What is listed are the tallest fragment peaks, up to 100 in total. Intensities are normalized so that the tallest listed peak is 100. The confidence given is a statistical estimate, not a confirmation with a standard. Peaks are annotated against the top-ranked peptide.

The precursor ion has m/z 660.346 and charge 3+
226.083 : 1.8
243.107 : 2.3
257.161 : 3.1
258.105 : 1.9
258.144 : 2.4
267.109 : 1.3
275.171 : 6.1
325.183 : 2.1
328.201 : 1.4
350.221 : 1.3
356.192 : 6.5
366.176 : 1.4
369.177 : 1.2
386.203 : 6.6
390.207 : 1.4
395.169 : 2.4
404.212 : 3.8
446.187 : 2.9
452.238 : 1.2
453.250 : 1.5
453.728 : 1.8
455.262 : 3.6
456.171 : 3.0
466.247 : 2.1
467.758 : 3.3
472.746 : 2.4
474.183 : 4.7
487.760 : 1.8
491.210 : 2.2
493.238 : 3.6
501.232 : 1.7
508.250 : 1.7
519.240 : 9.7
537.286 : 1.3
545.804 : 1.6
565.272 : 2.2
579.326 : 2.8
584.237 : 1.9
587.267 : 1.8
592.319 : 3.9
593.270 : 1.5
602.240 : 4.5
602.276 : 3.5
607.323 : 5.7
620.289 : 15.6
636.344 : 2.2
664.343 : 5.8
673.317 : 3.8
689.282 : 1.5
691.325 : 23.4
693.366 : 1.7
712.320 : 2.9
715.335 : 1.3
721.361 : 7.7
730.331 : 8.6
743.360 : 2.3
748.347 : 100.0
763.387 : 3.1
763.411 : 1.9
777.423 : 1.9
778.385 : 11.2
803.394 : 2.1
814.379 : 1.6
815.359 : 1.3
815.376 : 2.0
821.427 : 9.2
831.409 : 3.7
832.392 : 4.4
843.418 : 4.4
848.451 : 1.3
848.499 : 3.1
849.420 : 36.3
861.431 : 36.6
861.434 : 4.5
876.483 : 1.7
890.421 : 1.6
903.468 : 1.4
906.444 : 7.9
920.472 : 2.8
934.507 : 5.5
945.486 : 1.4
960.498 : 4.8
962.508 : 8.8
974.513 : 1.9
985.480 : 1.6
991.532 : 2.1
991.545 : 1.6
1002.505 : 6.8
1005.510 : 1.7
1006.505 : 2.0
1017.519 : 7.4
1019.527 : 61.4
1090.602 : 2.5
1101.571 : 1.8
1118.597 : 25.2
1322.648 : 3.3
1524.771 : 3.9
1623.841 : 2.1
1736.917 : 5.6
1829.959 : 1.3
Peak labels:
mz,ion
748.35,y7
1019.53,b10
861.43,y8
849.42,b8
1118.60,b11
691.33,y6
620.29,y5
778.39,b7
519.24,y4
821.43,a8
962.51,b9
730.33,y7-18
721.36,b6
1017.52,y10
1002.51,b10-17
386.20,y3-18
356.19,b3
275.17,y2
1736.92,y17
934.51,a9
960.50,y9
474.18,TDEQ internal
832.39,b8-17
843.42,y8-18
592.32,b5
1524.77,y15
673.32,y6-18
404.21,y3
831.41,b8-18
455.26,b4
602.28,y5-18
257.16,y2-18
1090.60,a11
395.17,HEGA internal
472.75,b9-18^2
258.14,y2-17
243.11,b2
636.34,b13-17^2
1623.84,y16
991.53,a10
226.08,b2-17
1101.57,b11-17
693.37,a6
501.23,y4-18
328.20,a3
945.49,b9-17
366.18,VHE internal
267.11,HE internal
350.22,IVH internal
Candidate peptides: {"NQIVHEGAIGVLGATDEQK": "99%"}
Molecular formula: C84H139N25O30
Theoretical neutral mass: 1978.0120 Da
Matched intensity: 80%
Bonds covered: 16 of 18
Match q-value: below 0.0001
Organism: Caulobacter vibrioides

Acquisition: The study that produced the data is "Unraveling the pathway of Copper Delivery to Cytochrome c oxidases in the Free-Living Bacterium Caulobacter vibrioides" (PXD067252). In terms of species, the sample is from Caulobacter vibrioides NA1000. The study examines how Caulobacter vibrioides delivers copper to its aa3-type and cbb3-type cytochrome c oxidases, including the roles of the FixI ATPase, the PccA chaperone, CtaG and the outer membrane receptor TccA. Label-free proteomics compared whole-cell proteomes of wild type and Cu-trafficking or oxidase mutants, and of cells grown aerobically or microaerobically in PYE medium. Sample conditions: strain: NA1000; material: whole cells. The protease used was trypsin. MS/MS acquired on timsTOF Pro.